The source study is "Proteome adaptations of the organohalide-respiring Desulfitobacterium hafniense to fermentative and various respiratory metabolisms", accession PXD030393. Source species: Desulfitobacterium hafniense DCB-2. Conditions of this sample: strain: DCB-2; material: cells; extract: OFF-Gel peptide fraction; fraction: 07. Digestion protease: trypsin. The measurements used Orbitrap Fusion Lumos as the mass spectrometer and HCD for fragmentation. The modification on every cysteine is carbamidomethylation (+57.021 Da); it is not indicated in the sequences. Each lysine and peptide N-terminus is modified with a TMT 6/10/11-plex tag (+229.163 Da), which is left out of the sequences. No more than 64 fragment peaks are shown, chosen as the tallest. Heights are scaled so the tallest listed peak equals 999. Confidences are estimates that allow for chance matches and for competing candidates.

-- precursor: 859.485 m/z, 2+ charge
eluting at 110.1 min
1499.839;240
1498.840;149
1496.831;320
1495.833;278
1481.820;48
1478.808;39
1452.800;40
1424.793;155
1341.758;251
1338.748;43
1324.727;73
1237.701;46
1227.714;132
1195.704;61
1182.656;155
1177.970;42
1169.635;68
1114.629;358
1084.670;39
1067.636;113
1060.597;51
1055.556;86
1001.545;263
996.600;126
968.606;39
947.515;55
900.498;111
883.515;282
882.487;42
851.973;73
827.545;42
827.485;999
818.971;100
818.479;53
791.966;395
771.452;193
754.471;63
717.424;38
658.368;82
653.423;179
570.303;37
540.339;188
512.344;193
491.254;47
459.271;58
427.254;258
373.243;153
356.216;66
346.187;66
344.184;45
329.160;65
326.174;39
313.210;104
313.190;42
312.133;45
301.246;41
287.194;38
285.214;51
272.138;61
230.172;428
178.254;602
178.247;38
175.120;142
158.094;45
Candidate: M[+15.9949]NILTELAQIGNR
Probability: 0.99
Chemical formula: C70[13C]4H129N20[15N]O23S
Intensity explained: 57%
Bond coverage: 10 of 12
Protein match: Cystathionine gamma-synthase (Dhaf_1383, B8G2C1)
Protein positions: 1-13
Order not shown by the fragments: A8-Q9, G11-N12
Explained peaks:
* 827.485 = p-CH4SO 2+
* 230.172 = whole tag
* 1114.629 = y10
* 883.515 = b6-CH4SO
* 1001.545 = y9
* 427.254 = b2-CH4SO
* 1341.758 = y12
* 771.452 = y7
* 540.339 = b3-CH4SO
* 653.423 = b4-CH4SO
* 175.120 = y1
* 1227.714 = y11
* 996.600 = b7-CH4SO
* 1067.636 = b8-CH4SO
* 900.498 = y8
* 658.368 = y6
* 1324.727 = y12-NH3
* 346.187 = y3
* 329.160 = y3-NH3
* 754.471 = b5-CH4SO
* 1195.704 = b9-CH4SO
* 272.138 = y2-NH3
* 459.271 = y4
* 947.515 = b6
* 1060.597 = b7
* 491.254 = b2
* 158.094 = y1-NH3
* 344.184 = internal LTE
* 313.190 = internal LAQ
* 882.487 = y8-H2O
* 326.174 = internal LTE-H2O
* 717.424 = b4
* 570.303 = y5-NH3